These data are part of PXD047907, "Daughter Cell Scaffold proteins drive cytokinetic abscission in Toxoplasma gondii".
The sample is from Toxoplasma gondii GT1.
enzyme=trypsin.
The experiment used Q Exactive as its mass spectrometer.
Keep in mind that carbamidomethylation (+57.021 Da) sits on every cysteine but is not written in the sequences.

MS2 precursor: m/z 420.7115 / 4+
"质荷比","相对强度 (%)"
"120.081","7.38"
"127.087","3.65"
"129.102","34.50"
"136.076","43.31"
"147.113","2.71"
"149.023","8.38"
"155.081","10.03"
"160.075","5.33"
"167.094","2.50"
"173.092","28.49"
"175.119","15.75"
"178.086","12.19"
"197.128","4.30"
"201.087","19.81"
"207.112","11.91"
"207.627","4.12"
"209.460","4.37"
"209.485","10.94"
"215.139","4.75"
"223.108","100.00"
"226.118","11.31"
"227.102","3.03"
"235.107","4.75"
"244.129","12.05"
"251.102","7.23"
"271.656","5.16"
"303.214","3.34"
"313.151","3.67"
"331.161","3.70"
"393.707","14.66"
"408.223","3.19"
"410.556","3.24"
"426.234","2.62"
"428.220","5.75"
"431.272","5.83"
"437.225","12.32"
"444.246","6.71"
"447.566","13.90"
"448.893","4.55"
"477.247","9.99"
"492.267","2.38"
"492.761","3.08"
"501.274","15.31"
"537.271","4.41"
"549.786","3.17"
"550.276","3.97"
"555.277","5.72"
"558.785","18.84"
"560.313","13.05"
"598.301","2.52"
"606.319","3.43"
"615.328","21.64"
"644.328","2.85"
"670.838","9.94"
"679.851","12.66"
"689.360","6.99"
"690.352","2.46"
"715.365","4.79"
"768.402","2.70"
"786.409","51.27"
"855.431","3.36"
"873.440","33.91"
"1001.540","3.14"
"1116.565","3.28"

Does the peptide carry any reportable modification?
Nope.

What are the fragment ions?
223.108: a2, 786.409: y6, 136.076: imm. Y, 873.440: y7, 173.092: internal AE-CO, 615.328: y10++, 201.087: internal AE, 558.785: y9++, 175.119: y1, 501.274: y8++, 393.707: y6++, 560.313: y4, 679.851: y11++, 437.225: y7++, 244.129: internal DK, 207.112: internal YA-CO, 477.247: y12+++, 670.838: y11-H2O++, 251.102: b2, 689.360: y5, 444.246: internal IDKS, 431.272: y3, 428.220: y7-H2O++, 271.656: y4-H2O++, 715.365: y12++, 235.107: internal YA, 207.627: y3-NH3++, 550.276: y9-NH3++, 331.161: internal DKS, 313.151: internal DKS-H2O, 606.319: y10-H2O++, 855.431: y7-H2O, 303.214: y2, 1116.565: y9, 410.556: y10+++, 549.786: y9-H2O++, 1001.540: y8, 492.761: y8-NH3++, 227.102: internal PE, 768.402: y6-H2O, 492.267: y8-H2O++

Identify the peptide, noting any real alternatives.
SYAEIDKSPEEQKR, 0.99

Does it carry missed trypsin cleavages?
The count is 2, after K7 and K13.

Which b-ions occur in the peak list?
b2.